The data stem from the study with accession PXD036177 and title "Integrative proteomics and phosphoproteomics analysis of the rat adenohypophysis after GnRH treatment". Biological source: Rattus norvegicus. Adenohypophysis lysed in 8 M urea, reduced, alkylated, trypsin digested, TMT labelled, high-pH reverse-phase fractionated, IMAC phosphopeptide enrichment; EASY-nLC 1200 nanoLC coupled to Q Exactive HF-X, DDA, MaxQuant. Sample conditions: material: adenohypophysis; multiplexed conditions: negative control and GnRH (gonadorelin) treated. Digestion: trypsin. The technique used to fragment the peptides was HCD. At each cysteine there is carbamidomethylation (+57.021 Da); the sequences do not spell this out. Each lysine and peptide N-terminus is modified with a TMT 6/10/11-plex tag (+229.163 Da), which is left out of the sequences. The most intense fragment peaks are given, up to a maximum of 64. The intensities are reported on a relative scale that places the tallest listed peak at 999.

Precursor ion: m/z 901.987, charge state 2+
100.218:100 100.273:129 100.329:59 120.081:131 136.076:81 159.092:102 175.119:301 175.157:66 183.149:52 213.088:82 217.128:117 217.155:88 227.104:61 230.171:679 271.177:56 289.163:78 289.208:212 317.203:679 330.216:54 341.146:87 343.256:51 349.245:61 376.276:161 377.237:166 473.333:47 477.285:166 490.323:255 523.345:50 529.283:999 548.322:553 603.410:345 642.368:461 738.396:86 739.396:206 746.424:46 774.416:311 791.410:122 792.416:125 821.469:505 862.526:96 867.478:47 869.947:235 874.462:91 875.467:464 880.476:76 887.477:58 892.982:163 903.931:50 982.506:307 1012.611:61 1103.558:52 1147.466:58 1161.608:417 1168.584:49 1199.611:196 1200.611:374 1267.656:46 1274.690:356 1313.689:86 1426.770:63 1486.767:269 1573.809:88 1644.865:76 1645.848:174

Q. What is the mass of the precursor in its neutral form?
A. With 1.00728 as the proton mass, (m/z − 1.00728) × 2 = 1801.959 Da.

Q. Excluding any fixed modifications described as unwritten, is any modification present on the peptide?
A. Negative.

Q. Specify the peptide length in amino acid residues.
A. 13 residues.

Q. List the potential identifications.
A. {"SPDIPQDWVTFLR": "99%"}

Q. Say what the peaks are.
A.
- immonium F, 120.081
- immonium W, 159.092
- y1, 175.119
- internal PD, 213.088
- intact tag, 230.171
- y2-NH3, 271.177
- a1, 289.208
- b1, 317.203
- internal PQD, 341.146
- b3, 529.283
- b4, 642.368
- y6, 821.469
- b6, 867.478
- prec-H2O 2+, 892.982
- b7, 982.506
- y9, 1161.608
- b8, 1168.584
- b9, 1267.656
- y10, 1274.690
- y12, 1486.767

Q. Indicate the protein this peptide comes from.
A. Transmembrane protein 219 (Tmem219, A0A8I6AG17), residues 102 to 114; the same sequence is also encoded elsewhere (other genes: 1).

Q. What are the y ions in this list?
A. y1, y6, y9, y10 and y12.

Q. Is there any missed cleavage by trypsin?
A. No missed cleavages.